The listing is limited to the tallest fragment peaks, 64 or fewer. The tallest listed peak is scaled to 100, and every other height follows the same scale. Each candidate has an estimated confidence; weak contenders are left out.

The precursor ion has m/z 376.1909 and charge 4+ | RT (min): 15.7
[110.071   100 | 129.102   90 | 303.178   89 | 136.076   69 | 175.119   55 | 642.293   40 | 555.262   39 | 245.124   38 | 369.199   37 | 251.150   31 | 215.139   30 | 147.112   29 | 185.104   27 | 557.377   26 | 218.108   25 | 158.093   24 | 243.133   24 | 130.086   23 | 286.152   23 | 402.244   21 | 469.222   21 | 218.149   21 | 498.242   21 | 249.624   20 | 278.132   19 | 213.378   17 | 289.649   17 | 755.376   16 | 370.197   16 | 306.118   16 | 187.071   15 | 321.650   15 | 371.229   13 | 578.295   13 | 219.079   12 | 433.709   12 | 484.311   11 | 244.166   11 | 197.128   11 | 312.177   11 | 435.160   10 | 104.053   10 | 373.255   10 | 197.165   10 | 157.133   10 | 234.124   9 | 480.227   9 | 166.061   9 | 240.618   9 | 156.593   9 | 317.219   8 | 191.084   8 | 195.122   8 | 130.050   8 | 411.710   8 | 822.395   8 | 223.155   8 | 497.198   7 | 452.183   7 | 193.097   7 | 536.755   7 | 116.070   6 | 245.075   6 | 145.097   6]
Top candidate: LHQEKGEDYVQR - very strong
Chemical formula: C64H100N20O22 | Monoisotopic mass: 1500.7321 Da | Explained intensity: 34% | Bond coverage: 7 of 11 | Protein match: Peptidase (CJ263_18980, A0A223V9Q0) | Residues: 107-118 | Order not fixed by the main ion series: L1-H2, Q3-K5, G6-E7
Matched peaks: 175.119 [y1] | 303.178 [y2] | 402.244 [y3] | 433.709 [y7 2+] | 251.150 [b2] | 411.710 [b7 2+] | 469.222 [b8 2+] | 158.093 [y1-NH3] | 286.152 [y2-NH3] | 223.155 [a2] | 110.071 [H immonium] | 136.076 [Y immonium]
Another precursor seems to contribute: KLELSGEGHR/3 at m/z 375.87, with 312.177 [y2] | 369.199 [y3] | 371.229 [b3] | 484.311 [b4] | 498.242 [y4] | 555.262 [y5] | 642.293 [y6] | 755.376 [y7]

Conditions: Taxon: Maribacter sp. MAR_2009_72. Protease used: trypsin. Fragmentation by HCD; spectra measured on Q Exactive HF.